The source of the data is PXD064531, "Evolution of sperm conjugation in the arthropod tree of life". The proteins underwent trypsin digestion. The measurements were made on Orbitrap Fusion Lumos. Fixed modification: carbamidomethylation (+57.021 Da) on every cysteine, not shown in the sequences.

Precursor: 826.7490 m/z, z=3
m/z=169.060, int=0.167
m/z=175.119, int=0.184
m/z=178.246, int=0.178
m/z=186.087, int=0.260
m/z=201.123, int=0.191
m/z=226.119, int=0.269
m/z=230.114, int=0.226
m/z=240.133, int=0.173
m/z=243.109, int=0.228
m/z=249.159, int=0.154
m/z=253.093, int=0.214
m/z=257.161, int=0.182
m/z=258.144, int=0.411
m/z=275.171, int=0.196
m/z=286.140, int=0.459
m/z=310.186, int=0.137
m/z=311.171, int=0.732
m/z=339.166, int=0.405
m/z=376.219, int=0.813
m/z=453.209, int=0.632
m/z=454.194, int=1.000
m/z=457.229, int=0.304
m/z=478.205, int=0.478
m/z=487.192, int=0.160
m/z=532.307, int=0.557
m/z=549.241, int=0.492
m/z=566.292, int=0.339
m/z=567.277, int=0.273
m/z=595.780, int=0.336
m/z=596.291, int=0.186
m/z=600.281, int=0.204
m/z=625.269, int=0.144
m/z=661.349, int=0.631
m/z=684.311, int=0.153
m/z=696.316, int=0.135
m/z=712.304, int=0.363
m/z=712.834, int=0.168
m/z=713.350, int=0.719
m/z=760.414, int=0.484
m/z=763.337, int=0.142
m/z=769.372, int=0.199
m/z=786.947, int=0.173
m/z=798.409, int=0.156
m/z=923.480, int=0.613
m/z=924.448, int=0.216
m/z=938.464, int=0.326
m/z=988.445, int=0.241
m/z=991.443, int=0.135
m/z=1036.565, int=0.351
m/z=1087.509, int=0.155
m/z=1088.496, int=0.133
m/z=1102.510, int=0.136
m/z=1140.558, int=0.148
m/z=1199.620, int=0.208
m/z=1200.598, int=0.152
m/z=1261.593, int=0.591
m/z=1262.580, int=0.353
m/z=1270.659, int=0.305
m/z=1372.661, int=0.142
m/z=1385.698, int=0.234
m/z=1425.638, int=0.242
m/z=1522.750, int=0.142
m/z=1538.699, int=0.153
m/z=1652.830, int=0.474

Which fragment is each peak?
m/z 169.060: b2-NH3
m/z 186.087: b2
m/z 201.123: internal VT
m/z 226.119: internal PQ
m/z 230.114: internal TQ
m/z 243.109: b3
m/z 253.093: internal HD
m/z 257.161: y2-H2O
m/z 258.144: y2-NH3
m/z 275.171: y2
m/z 286.140: internal GID
m/z 339.166: b4-NH3
m/z 376.219: y3
m/z 453.209: b5-H2O
m/z 454.194: b5-NH3
m/z 478.205: internal PQHD
m/z 487.192: internal HDAY
m/z 532.307: y5
m/z 549.241: internal PQHDA
m/z 566.292: b6-H2O
m/z 567.277: b6-NH3
m/z 595.780: b11-H2O++
m/z 661.349: y6
m/z 712.304: internal PQHDAY
m/z 712.834: b13-H2O++
m/z 760.414: y7
m/z 769.372: b14-H2O++
m/z 923.480: y8
m/z 938.464: b9-H2O
m/z 1036.565: y9
m/z 1199.620: y10
m/z 1261.593: b12-H2O
m/z 1262.580: b12-NH3
m/z 1270.659: y11
m/z 1385.698: y12
m/z 1425.638: b13-NH3
m/z 1522.750: y13

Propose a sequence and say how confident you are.
QGGIDLFPQHDAYLYVEGVTQK
Match probability: 99%